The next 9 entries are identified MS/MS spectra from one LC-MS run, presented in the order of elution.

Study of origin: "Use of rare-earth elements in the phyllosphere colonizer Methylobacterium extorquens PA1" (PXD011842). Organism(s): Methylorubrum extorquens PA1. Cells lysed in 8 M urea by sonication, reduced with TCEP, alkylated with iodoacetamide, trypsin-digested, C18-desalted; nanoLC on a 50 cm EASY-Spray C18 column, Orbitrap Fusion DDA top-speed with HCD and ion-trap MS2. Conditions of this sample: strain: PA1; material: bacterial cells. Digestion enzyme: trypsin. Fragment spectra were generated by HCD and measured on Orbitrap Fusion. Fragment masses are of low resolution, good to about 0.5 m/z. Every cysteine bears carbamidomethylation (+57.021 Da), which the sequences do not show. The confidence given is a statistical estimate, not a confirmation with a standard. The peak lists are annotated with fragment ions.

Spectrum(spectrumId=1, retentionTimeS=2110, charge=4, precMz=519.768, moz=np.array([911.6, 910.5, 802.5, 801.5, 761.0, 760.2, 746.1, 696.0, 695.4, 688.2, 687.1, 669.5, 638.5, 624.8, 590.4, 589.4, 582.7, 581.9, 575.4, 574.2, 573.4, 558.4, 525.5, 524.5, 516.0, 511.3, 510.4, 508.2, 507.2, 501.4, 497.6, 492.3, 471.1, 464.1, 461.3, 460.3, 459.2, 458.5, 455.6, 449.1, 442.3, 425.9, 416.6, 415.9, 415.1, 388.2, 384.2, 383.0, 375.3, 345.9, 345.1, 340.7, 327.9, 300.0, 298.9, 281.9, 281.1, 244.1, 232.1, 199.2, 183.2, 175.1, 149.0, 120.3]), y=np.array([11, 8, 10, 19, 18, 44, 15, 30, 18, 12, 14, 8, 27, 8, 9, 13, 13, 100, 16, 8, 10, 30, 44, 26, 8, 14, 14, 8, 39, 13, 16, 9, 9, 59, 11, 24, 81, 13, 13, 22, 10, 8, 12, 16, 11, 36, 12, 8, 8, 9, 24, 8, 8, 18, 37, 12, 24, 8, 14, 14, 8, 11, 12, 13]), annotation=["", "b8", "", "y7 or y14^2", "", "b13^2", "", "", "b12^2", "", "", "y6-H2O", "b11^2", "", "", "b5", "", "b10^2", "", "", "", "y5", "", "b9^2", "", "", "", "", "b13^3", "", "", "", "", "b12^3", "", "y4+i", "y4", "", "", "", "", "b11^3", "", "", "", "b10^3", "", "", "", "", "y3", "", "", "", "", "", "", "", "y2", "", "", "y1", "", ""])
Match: RGFNNIHAHDLNEVNLGR
Probability correct: 99%
Runners-up: nothing close
Modifications: none; Chemical formula: C88H138N32O27; Taxon: Methylorubrum extorquens

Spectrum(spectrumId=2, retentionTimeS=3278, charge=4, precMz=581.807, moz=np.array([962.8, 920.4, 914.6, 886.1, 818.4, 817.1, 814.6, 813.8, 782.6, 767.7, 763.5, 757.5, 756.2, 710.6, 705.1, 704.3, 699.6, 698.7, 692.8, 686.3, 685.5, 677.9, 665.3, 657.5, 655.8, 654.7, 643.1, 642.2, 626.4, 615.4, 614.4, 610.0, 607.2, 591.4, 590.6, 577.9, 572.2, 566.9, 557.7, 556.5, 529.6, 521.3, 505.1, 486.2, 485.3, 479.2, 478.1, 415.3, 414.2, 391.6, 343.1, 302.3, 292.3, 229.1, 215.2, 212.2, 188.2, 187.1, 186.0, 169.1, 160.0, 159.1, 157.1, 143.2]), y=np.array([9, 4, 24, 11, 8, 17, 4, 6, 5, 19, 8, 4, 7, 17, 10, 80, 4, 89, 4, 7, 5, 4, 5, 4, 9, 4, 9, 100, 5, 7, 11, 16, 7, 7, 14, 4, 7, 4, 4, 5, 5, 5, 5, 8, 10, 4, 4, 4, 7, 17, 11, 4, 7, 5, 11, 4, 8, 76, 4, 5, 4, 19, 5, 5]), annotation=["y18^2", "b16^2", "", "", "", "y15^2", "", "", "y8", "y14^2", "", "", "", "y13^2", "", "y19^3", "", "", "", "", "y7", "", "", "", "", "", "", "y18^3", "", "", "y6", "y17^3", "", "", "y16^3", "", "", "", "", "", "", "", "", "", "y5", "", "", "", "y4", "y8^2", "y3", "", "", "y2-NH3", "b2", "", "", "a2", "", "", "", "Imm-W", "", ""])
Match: TLWPGHVNPRPTWPAEAAPAR
Probability correct: 99%
Runners-up: nothing close
Modifications: none; Chemical formula: C107H158N32O27

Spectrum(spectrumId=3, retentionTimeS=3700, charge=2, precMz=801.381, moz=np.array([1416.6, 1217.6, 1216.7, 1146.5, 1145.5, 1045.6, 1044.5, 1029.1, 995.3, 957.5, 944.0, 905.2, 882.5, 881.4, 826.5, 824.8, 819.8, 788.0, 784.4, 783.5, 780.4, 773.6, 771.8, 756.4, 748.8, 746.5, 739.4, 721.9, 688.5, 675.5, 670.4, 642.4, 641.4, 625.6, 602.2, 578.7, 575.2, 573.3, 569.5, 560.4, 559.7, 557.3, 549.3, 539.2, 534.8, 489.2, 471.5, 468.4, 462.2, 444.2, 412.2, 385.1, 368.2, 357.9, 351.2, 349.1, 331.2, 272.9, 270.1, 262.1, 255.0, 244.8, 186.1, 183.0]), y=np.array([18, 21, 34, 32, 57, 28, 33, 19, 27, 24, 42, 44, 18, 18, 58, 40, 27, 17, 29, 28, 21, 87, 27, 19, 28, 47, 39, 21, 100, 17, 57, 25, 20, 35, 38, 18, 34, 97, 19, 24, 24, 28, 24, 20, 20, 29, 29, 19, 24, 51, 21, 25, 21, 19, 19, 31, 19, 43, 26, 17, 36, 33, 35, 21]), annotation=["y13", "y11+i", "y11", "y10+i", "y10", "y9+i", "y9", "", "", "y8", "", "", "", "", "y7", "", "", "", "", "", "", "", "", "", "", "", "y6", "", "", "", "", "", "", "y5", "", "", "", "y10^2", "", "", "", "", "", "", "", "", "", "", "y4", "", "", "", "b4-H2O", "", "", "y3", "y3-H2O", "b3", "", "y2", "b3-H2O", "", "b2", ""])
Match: GQSLATSMSNYLSSR
Probability correct: 99%
Runners-up: nothing close
Modifications: none; Chemical formula: C65H108N20O25S

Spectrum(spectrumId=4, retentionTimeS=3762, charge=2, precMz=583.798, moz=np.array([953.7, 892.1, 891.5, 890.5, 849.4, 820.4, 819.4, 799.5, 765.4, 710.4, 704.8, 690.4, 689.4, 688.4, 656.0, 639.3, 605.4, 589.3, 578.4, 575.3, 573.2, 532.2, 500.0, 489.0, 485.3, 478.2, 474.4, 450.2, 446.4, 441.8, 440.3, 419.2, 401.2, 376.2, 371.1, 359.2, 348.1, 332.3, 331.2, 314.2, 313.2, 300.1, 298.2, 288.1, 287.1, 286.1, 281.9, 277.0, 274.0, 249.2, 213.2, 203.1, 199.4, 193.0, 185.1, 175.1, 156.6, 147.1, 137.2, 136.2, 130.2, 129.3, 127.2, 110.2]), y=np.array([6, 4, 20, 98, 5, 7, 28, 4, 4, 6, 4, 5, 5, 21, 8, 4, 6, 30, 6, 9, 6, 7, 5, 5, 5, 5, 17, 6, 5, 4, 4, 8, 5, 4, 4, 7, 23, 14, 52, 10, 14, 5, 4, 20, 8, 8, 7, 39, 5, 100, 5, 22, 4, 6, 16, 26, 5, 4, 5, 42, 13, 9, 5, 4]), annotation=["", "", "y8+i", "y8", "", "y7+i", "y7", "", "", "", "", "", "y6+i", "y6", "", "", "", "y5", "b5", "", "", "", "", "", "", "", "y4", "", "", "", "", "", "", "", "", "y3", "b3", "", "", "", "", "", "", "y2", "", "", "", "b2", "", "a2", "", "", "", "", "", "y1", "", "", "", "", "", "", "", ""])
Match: YLAMVDDALR
Probability correct: 99%
Runners-up: nothing close
Modifications: none; Chemical formula: C51H83N13O16S; Taxon: Methylorubrum extorquens

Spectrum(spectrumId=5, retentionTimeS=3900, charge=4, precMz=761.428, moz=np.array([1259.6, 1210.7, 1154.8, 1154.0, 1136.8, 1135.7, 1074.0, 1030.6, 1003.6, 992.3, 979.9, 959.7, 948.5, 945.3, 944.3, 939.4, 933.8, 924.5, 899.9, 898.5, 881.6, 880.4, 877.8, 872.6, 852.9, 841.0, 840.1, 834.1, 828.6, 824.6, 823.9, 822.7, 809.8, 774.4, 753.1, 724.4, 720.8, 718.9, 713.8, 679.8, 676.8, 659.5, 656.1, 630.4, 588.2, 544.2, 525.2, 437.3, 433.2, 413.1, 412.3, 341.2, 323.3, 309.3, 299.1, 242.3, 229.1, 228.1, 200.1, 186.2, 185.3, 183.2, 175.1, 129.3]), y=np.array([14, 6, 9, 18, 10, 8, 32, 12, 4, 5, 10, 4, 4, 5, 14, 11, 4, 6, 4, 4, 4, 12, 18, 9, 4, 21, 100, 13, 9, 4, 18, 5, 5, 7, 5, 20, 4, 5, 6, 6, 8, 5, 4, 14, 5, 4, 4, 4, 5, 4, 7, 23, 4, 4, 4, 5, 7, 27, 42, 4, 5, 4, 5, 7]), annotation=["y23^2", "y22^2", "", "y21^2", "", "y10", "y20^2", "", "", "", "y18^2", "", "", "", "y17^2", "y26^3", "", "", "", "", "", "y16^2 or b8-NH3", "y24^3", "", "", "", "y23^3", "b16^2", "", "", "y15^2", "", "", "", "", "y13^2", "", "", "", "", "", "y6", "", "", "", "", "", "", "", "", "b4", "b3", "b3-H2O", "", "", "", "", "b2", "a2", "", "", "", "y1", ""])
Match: NIIANPNCSTAQLVVALKPLHEAATIKR
Probability correct: 99%
Runners-up: nothing close
Modifications: only the fixed ones; Chemical formula: C133H228N40O39S

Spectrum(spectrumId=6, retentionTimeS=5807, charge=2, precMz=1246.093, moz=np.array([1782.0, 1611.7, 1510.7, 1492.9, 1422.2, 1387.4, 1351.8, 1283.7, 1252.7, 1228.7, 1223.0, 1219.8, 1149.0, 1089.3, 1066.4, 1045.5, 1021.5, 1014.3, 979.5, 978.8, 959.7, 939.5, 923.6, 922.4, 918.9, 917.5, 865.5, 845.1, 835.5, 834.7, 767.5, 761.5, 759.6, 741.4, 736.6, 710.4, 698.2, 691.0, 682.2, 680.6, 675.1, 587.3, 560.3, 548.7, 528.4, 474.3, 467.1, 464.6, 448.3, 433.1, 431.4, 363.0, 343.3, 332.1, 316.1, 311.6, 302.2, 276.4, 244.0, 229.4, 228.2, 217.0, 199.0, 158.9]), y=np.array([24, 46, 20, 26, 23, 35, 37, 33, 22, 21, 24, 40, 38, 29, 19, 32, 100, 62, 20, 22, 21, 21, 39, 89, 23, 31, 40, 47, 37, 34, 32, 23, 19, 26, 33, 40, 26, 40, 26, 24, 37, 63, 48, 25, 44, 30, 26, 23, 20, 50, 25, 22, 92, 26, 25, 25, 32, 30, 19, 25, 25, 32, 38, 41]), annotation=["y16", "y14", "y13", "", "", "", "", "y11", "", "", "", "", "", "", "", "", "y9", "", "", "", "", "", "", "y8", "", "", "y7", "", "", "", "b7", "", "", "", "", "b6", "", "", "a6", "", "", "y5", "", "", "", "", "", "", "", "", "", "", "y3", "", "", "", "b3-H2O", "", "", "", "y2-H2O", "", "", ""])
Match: FATDQFGLTNLYVVGYDEDPAR
Probability correct: 90%
Runners-up: nothing close
Modifications: none; Chemical formula: C113H163N27O37

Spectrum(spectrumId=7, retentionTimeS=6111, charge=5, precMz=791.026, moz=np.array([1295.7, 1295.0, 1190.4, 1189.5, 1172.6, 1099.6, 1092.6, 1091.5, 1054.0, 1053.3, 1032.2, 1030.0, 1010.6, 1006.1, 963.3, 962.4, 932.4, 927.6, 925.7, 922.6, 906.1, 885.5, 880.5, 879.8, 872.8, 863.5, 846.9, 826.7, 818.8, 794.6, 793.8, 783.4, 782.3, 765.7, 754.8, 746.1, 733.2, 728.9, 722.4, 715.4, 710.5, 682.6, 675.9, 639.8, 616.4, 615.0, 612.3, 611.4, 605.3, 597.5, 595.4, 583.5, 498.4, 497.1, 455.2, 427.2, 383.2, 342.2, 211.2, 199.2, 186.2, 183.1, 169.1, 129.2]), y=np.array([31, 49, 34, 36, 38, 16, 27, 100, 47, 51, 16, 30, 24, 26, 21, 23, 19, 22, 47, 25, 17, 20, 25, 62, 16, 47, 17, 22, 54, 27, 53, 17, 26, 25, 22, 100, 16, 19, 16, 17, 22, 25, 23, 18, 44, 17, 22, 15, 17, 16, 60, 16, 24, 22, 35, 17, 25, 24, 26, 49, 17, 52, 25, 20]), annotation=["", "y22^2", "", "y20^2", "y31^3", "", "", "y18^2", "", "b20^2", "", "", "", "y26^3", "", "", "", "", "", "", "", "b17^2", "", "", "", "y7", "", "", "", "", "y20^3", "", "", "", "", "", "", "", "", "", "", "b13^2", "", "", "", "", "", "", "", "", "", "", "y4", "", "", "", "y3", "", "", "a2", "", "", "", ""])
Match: LIPLMILAALEGKPLPVYGDGLNERDWIHVEDHAR
Probability correct: 90%
Runners-up: nothing close
Modifications: none; Chemical formula: C180H284N48O50S

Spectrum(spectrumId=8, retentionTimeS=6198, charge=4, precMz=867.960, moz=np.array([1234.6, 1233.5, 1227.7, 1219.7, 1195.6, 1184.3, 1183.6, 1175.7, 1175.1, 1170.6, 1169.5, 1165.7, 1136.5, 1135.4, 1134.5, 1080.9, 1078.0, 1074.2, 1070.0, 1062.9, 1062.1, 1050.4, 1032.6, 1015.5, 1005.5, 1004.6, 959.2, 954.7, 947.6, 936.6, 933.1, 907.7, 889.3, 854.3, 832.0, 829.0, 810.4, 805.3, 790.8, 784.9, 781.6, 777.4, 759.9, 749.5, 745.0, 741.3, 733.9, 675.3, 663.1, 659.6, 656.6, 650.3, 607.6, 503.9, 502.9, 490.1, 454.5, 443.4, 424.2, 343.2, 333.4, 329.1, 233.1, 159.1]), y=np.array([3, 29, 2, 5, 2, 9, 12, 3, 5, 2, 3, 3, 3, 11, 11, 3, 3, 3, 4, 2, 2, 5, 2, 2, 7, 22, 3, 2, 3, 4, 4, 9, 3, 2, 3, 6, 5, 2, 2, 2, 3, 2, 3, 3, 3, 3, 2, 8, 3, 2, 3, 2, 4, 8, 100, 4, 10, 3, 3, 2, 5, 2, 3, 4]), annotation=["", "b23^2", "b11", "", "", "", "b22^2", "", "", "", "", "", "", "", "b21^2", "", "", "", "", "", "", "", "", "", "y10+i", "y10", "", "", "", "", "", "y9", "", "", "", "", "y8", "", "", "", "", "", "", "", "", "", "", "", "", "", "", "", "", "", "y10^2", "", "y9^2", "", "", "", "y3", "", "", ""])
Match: EVDLDRDVIDGVLFGSGRPLLVVPPGGDTFSAR
Probability correct: 90%
Runners-up: nothing close
Modifications: none; Chemical formula: C154H246N42O49

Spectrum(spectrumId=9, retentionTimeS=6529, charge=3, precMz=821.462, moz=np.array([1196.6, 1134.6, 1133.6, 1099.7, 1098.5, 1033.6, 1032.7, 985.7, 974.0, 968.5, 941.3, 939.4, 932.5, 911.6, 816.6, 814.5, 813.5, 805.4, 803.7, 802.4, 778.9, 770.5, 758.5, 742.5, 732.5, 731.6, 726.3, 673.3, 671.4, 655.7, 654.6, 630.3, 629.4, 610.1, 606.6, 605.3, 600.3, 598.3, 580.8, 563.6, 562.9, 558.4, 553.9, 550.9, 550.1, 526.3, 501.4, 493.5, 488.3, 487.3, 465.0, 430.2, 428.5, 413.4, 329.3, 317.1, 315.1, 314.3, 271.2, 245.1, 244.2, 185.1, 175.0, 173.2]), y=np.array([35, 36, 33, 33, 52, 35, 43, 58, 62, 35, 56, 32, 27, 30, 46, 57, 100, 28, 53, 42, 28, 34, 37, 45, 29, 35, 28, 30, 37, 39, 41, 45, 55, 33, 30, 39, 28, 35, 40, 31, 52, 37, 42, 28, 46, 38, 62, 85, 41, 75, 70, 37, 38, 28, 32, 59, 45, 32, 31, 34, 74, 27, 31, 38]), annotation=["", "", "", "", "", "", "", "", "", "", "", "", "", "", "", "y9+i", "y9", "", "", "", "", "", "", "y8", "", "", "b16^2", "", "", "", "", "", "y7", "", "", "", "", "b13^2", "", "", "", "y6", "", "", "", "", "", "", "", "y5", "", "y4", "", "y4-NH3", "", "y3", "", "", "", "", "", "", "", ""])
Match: LGLVNDVVEAGGALAAAQALAAGIAAR
Probability correct: 90%
Runners-up: nothing close
Modifications: none; Chemical formula: C107H184N32O34